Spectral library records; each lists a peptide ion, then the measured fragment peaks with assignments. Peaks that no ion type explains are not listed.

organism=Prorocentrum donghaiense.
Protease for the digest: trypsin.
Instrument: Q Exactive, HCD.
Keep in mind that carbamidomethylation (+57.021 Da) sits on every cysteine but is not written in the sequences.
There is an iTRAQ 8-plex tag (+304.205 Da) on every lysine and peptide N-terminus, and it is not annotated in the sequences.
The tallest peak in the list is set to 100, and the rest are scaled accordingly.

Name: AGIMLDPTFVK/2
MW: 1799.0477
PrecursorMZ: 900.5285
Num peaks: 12
305.209 26 cleaved tag
348.251 7 a1
376.247 65 b1
433.268 57 b2
451.317 43 y1
518.356 25 a3
546.350 43 b3
550.384 9 y2
677.389 52 b4
790.476 22 b5
895.548 78 y5
905.502 100 b6
Probability: 0.99